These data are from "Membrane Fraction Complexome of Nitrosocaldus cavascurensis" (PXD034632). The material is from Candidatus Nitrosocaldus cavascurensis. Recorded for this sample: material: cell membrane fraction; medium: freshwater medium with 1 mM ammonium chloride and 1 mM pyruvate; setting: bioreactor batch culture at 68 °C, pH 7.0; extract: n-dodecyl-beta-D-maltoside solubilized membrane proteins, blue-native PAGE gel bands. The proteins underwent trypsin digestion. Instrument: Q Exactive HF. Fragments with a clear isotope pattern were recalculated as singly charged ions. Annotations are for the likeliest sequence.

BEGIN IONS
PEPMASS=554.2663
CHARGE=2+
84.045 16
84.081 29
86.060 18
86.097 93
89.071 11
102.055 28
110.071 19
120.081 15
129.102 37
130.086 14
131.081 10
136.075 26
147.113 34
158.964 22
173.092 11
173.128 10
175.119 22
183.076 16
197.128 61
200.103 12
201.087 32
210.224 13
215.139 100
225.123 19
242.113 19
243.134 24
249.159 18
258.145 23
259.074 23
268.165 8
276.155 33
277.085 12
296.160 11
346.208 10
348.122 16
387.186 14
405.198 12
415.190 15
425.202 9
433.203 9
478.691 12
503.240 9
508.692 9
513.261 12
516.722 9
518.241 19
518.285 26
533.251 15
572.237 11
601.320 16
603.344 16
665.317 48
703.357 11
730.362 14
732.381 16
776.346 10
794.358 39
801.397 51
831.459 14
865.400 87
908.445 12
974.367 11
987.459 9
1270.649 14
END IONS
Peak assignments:
147.11: y1 +K
276.16: y2 +E
405.20: y3 +E
518.29: y4 +L
665.32: y5 +M[+15.9949]
794.36: y6 +E
865.40: y7 +A
433.20: y7²⁺
243.13: b2 +EL
129.10: y1-H2O
130.09: y1-NH3
258.15: y2-H2O
387.19: y3-H2O
601.32: y5-CH4SO
730.36: y6-CH4SO
776.35: y6-H2O
801.40: y7-CH4SO
225.12: b2-H2O
296.16: b3-H2O
425.20: b4-H2O
572.24: b5-H2O
102.06: a1
215.14: a2
173.09: int. AE-CO
183.08: int. AE-H2O
201.09: int. AE
259.07: int. EM[+15.9949]-H2O
277.09: int. EM[+15.9949]
348.12: int. AEM[+15.9949]
84.05: immonium E-H2O
84.08: immonium K-NH3
86.10: immonium L/I
Proposed sequence: ELAEM[+15.9949]LEEK (firm)
PTMs: oxidation on M5
Bond coverage: 7 of 8
Protein: Component of SufBCD complex, ATP-binding component of ABC superfamily (sufC, A0A2K5AP73)
Location: 237-245
Observed mass: 1106.518 Da